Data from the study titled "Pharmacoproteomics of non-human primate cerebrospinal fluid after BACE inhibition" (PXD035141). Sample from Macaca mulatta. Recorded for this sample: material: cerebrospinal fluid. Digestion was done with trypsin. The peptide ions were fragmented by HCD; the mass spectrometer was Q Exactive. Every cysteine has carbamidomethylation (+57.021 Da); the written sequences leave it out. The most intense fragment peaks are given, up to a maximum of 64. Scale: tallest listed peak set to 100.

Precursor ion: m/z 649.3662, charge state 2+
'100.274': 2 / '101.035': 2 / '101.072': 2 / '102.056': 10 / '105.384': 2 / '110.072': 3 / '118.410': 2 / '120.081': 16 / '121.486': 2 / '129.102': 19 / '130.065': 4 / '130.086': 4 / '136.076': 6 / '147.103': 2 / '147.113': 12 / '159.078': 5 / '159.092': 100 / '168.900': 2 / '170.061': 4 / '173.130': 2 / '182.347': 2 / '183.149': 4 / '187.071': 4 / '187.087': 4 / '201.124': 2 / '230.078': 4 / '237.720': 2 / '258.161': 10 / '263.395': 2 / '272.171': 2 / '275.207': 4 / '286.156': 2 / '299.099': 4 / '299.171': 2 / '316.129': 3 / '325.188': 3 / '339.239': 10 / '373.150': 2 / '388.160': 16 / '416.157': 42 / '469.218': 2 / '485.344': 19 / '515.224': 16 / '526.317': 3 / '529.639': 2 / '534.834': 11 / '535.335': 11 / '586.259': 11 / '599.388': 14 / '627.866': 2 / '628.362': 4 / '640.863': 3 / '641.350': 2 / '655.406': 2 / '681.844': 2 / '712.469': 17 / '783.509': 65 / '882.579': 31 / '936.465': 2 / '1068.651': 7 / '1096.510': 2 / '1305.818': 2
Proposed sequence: (+43.01)-GEWVALNPLKK
Confidence: 90%
Runners-up: nothing close
PTMs: carbamylation on the N-terminus
Error: -0.9 ppm
Intensity explained: 81%
Backbone bonds with an ion: 9 of 10
Measured neutral mass: 1296.718 Da
Order not fixed by the main ion series: P8-L9
Peaks accounted for:
101.035: b1
102.056: immonium E
129.102: y1-H2O
130.086: y1-NH3
147.113: y1
159.092: immonium W
230.078: b2
258.161: int WV-CO
275.207: y2
286.156: int WV
299.171: int ALN
316.129: int EW
325.188: int LNP
339.239: int PLK
388.160: a3
416.157: b3
485.344: y4
515.224: b4
526.317: y9-NH3²⁺
534.834: y9²⁺
535.335: y9²⁺ iso1
586.259: b5
599.388: y5
640.863: prec-NH3²⁺
712.469: y6
783.509: y7
882.579: y8
1068.651: y9